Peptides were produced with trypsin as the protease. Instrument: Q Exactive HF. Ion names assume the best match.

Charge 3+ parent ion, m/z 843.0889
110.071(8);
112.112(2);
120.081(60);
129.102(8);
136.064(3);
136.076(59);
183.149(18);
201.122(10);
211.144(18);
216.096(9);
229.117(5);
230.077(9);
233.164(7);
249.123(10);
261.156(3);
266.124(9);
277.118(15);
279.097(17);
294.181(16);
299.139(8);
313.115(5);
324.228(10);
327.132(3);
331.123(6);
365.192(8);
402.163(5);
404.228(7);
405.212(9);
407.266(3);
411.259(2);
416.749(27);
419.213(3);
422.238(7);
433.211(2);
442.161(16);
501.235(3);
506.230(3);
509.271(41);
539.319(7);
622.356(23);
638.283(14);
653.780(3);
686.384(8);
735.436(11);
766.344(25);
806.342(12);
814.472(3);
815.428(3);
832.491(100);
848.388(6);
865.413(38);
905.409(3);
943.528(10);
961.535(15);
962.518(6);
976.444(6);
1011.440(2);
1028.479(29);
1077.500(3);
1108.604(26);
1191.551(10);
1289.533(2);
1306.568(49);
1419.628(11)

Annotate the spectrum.
y2 +FK	294.181
y3 +Q	422.238
y4 +S	509.271
y5 +L	622.356
y6 +L	735.436
y7 +P	832.491
y7++	416.749
y8 +E	961.535
y9 +F	1108.604
b2 +DN	230.077
b3 +T	331.123
b4 +A	402.163
b5 +V	501.235
b6 +H	638.283
b7 +Q	766.344
b8 +V	865.413
b8++	433.211
b9 +Y	1028.479
b10 +Y	1191.551
b11 +D	1306.568
b11++	653.780
b14++ +IFE	848.388
y1-H2O	129.102
y3-H2O	404.228
y3-NH3	405.212
y7-H2O	814.472
y8-H2O	943.528
b3-H2O	313.115
b9-NH3	1011.440
b9-NH3++	506.230
b11-NH3	1289.533
PL-CO internal	183.149
LS internal	201.122
PL internal	211.144
NT internal	216.096
DI internal	229.117
FE-CO internal	249.123
HQ internal	266.124
FE internal	277.118
YD internal	279.097
YY-CO internal	299.139
PLL internal	324.228
YY internal	327.132
VHQ internal	365.192
PLLS internal	411.259
YYD internal	442.161
PLLSQ internal	539.319
PLLSQF internal	686.384
immonium H	110.071
immonium F	120.081
immonium Y	136.076

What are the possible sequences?
DNTAVHQVYYDIFEPLLSQFK
How sure: 99%

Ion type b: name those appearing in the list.
b2, b3, b4, b5, b6, b7, b8, b9, b10, b11 and b14.

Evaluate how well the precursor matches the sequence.
Error +0.7 ppm vs. calculated m/z 843.0883.